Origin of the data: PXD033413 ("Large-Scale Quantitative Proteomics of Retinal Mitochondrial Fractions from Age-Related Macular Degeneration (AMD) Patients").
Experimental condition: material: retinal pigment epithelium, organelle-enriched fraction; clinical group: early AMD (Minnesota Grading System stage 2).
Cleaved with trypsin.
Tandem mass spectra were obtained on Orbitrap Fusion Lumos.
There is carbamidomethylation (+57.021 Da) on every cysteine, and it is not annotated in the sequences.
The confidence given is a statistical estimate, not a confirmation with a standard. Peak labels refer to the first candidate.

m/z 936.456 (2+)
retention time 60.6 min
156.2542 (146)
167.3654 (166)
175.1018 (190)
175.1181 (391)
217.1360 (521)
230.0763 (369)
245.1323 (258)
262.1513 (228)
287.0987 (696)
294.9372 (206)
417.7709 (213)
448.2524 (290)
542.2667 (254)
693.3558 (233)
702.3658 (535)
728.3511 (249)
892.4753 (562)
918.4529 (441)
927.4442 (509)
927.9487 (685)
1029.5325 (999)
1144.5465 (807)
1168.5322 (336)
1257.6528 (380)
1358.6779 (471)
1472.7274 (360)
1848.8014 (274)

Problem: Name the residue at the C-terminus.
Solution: That is arginine (R).

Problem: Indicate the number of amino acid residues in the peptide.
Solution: A total of 17 residues.

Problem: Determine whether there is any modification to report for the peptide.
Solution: None.

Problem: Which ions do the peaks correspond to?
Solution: 175.1181 y1; 262.1513 y2; 448.2524 y4; 892.4753 y8; 1029.5325 y9; 1144.5465 y10; 1257.6528 y11; 1358.6779 y12; 1472.7274 y13; 230.0763 b2; 287.0987 b3; 728.3511 b7; 927.4442 p-H2O^2; 927.9487 p-NH3^2

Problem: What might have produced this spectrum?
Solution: DNGLNTLDHTTEISVSR - 99%

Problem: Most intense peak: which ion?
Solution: The identity of the m/z 1029.5325 peak is y9: the last 9 residues (HTTEISVSR), charge 1+.